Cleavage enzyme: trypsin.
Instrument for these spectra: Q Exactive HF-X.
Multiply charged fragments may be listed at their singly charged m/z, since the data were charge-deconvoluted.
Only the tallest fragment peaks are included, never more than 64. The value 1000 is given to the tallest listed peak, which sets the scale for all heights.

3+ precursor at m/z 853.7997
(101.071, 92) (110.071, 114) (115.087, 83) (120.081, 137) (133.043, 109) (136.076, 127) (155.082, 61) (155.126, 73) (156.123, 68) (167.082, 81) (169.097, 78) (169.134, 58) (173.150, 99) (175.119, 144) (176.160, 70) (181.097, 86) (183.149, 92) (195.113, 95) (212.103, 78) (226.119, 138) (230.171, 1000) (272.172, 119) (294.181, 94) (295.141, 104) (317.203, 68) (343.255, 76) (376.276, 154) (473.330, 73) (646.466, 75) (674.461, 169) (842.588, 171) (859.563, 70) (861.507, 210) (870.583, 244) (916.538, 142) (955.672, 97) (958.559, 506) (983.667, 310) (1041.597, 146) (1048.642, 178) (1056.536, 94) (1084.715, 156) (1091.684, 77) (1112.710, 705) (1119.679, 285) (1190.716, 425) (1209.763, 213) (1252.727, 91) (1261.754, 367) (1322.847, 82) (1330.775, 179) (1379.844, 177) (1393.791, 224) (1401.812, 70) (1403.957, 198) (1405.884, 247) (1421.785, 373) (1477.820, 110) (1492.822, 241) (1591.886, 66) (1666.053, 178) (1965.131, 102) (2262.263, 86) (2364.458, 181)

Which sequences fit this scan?
#1 (tmt)-SK(tmt)PVLEPLT(ph)PPLGS(ph)PRPR, probability 0.99

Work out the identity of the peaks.
  175.119 y1
  230.171 whole tag
  272.172 y2
  317.203 b1
  646.466 a2
  674.461 b2
  842.588 a4
  861.507 y8-98
  870.583 b4
  955.672 a5
  958.559 y9-98
  983.667 b5
  1056.536 y9
  1084.715 a6
  1112.710 b6
  1209.763 b7
  1322.847 b8
  1405.884 b9-98

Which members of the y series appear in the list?
y1, y2 and y9.

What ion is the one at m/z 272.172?
Ion: y2. m/z: 272.172. Corresponds to the last 2 residues (PR), charge 1+.

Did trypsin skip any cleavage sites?
No site was missed.